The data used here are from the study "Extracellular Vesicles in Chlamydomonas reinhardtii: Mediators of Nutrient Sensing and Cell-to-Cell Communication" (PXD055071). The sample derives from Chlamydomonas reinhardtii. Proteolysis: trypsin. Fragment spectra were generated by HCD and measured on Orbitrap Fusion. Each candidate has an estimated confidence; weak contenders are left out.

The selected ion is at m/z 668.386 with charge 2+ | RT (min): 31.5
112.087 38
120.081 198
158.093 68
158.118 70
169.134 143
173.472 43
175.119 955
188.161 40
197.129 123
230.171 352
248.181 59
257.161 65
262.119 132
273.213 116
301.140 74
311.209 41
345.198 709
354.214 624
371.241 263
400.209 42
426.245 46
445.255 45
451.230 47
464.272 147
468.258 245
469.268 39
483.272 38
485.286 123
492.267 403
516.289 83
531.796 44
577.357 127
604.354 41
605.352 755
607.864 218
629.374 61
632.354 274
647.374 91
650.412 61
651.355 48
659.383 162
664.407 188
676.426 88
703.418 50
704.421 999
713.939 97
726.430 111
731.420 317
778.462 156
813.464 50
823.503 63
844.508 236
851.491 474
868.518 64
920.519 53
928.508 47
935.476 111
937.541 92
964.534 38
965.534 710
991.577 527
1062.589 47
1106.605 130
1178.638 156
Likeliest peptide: [TMT6plex]-DFLVFNPVR
Match confidence: almost certain
PTMs: a TMT 6/10/11-plex tag on the N-terminus | Monoisotopic mass: 1334.7550 Da | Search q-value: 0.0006 | Order taken from the database: none
Matched peaks:
704.421 b_4
175.119 y_1
605.352 b_3
965.534 b_6
345.198 b_1
354.214 y_3-NH3
991.577 y_8
851.491 b_5
492.267 b_2
230.171 whole tag
731.420 y_6
632.354 y_5
371.241 y_3
468.258 y_4-NH3
844.508 y_7
120.081 Imm-F
659.383 precursor-H2O^2
464.272 a_2
169.134 internal PV-CO
262.119 internal FN
577.357 a_3
197.129 internal PV
485.286 y_4
937.541 a_6
676.426 a_4
158.093 y_1-NH3
257.161 y_2-NH3
1062.589 b_7
112.087 Imm-R-NH3